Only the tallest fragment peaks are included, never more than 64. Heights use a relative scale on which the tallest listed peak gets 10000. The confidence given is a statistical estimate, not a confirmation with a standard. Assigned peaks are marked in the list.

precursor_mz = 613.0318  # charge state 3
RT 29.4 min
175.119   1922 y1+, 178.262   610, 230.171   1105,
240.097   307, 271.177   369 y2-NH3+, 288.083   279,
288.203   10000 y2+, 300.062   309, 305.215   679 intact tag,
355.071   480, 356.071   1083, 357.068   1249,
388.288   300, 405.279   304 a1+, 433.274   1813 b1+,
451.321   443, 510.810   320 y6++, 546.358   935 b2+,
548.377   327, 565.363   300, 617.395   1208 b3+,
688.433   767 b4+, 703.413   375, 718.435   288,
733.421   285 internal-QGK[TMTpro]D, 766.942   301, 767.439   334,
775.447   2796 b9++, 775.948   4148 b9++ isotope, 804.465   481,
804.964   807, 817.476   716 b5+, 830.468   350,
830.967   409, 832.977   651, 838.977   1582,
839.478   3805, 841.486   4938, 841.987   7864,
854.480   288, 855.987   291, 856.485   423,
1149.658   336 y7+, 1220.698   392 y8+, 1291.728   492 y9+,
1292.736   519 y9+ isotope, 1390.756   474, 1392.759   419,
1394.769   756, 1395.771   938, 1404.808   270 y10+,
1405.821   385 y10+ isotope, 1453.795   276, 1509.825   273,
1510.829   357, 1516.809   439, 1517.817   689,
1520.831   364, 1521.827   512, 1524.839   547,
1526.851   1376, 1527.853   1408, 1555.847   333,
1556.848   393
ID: [TMTpro]-QLAAEQGK[TMTpro]DIR
Posterior probability: 0.99
Modifications: a TMTpro tag on the N-terminus and a TMTpro tag on K8
Elemental formula: C67[13C]14H139N19[15N]4O24
Share of listed intensity explained: 42%
Protein's organism: Mus musculus
Precursor neutral mass: 1836.074 Da
Order not shown by the fragments: Q6-D9

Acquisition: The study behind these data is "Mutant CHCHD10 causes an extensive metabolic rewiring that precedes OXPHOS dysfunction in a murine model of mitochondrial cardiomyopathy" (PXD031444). Organism(s): Mus musculus. Experimental condition: material: heart. The protease used was trypsin. How were the spectra acquired? On Orbitrap Fusion Lumos, using HCD.